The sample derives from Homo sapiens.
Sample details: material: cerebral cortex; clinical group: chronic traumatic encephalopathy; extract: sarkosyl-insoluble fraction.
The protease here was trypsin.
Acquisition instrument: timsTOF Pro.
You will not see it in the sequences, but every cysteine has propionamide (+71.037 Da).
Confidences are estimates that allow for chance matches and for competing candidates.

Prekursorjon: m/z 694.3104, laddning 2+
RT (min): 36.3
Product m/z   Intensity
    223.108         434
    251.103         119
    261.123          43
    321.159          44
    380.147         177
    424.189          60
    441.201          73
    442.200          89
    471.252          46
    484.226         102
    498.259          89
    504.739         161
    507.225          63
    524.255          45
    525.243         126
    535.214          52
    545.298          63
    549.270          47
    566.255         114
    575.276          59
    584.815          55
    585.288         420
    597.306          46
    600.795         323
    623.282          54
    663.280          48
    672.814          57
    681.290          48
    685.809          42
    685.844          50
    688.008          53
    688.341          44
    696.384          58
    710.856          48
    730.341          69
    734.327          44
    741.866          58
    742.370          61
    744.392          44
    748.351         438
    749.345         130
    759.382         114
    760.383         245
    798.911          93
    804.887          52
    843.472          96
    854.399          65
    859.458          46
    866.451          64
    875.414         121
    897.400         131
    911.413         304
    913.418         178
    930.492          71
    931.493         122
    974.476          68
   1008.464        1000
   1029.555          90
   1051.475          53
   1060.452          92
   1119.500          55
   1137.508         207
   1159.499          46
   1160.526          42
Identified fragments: 498.259: y4 | 585.288: y5 +S | 748.351: y6 +Y | 911.413: y7 +Y | 1008.464: y8 +P | 504.739: y8++ | 1137.508: y9 +E | 251.103: b2 +SY | 380.147: b3 +E | 730.341: y6-H2O | 1119.500: y9-H2O | 223.108: a2 | 261.123: internal-PY | 424.189: internal-PYY
Peptide matches:
- SYEPYYSTSYK: 99%
Modifications: none; Molecular formula: C65H86N12O22; Theoretical neutral mass: 1386.5980 Da; Intensity explained: 47%; Bonds covered: 6 of 10; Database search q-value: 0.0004; Source protein: Neurofilament light polypeptide (NEFL, P07196); Location: 5-15; Order not shown by the fragments: S1-Y2, T8-K11